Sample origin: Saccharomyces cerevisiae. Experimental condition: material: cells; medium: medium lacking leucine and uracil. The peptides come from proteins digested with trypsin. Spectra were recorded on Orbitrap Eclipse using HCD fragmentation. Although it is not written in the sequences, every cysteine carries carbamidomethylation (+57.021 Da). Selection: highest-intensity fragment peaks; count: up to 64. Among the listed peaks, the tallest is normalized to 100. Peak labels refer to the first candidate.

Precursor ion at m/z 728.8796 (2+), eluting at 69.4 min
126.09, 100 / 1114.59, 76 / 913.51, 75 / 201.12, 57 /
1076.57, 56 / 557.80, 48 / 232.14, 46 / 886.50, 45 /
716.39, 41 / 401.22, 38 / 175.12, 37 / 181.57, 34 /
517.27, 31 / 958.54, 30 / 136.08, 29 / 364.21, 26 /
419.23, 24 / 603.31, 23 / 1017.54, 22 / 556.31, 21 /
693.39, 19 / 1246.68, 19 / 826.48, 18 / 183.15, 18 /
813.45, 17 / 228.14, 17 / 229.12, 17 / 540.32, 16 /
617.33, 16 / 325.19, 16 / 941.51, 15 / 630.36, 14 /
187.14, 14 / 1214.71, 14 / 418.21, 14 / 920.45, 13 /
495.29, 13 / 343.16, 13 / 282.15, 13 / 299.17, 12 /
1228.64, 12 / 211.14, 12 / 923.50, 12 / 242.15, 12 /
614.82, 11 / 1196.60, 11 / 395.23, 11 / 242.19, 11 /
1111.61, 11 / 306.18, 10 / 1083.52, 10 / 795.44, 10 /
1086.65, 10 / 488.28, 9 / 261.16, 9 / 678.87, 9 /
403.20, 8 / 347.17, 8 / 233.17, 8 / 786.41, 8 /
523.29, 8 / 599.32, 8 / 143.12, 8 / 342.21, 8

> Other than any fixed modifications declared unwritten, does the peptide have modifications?
Yes; acetylation on K6.

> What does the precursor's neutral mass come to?
1455.745 Da, which is the difference m/z − 1.00728 multiplied by 2.

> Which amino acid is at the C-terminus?
That is arginine (R).

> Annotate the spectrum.
immonium K(ac)-NH3 at 126.09; immonium K(ac) at 143.12; y1 at 175.12; a2 at 201.12; b2 at 229.12; internal-INP at 325.19; y3-NH3 at 342.21; b3 at 343.16; y4 at 488.28; y9++ at 557.80; y5 at 603.31; y10++ at 614.82; y6 at 716.39; y7 at 886.50; y8 at 1017.54; y9 at 1114.59; y10 at 1228.64

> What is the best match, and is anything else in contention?
DINPMK[Acetyl]IDEALR
Chance of being right: 99%
Alternatives: none